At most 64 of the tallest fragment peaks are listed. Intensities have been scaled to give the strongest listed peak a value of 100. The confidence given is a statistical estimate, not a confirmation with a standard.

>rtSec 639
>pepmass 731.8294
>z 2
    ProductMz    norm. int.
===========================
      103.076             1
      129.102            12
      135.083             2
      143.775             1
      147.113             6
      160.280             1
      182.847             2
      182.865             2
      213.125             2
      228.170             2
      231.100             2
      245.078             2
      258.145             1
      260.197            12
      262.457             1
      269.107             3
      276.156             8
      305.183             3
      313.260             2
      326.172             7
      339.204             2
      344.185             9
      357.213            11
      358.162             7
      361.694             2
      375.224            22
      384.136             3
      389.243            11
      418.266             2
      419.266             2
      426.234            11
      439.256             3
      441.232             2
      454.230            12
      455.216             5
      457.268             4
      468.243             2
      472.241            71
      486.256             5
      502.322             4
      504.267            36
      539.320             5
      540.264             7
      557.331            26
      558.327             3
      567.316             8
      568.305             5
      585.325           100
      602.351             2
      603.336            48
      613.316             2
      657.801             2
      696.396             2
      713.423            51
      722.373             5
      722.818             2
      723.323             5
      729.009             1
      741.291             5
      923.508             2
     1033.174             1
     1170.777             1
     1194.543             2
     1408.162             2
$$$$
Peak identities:
ion	m/z
b2	269.107
y6^2	361.694
b3	384.136
y9^2	540.264
y11-17^2	657.801
y6	722.373
precursor-18^2	722.818
precursor-17^2	723.323
b6	741.291
y10	1194.543
Top candidate: MHDLEDNGYGRR (confidence 80%)
Neutral mass: 1461.644 Da

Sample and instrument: The study's record names Nitratidesulfovibrio vulgaris str. Hildenborough and Methanococcus maripaludis S2. Conditions of this sample: treatment: monoculture; material: whole cells; medium: CCMA medium, anaerobic, 37 °C; time: stationary phase. The sample was digested using trypsin. Fragment spectra were generated by HCD and measured on Orbitrap Exploris 480.